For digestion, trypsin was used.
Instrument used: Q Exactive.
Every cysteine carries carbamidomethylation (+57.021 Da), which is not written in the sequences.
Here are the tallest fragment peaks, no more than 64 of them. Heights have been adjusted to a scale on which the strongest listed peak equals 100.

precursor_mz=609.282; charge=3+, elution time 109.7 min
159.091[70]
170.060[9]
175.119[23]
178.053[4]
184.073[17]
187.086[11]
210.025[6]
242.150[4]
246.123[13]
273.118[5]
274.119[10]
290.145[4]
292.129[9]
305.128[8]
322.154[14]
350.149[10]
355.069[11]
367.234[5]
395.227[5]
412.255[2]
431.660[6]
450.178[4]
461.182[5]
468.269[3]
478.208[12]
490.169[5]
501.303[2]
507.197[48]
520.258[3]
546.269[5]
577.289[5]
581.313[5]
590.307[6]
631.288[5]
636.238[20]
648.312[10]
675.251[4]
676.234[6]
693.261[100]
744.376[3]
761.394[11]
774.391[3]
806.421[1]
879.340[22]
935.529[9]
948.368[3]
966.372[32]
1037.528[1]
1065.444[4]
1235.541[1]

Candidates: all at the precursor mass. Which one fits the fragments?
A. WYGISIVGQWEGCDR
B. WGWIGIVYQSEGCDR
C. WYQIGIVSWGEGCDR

C, namely WYQIGIVSWGEGCDR.

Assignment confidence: 99%
Peak identities:
imm(W) 159.091
y1 175.119
internal QI 242.150
internal SW-CO 246.123
y2-NH3 273.118
internal SW 274.119
y2 290.145
internal YQ 292.129
a2 322.154
b2 350.149
internal QIGI 412.255
y7-NH3^2+ 431.660
y3 450.178
b3-NH3 461.182
b3 478.208
y4-NH3 490.169
y4 507.197
b5-NH3 631.288
y5 636.238
b5 648.312
y6-H2O 675.251
y6-NH3 676.234
y6 693.261
b6-NH3 744.376
b6 761.394
y7 879.340
y8-H2O 948.368
y8 966.372
y9 1065.444
y11 1235.541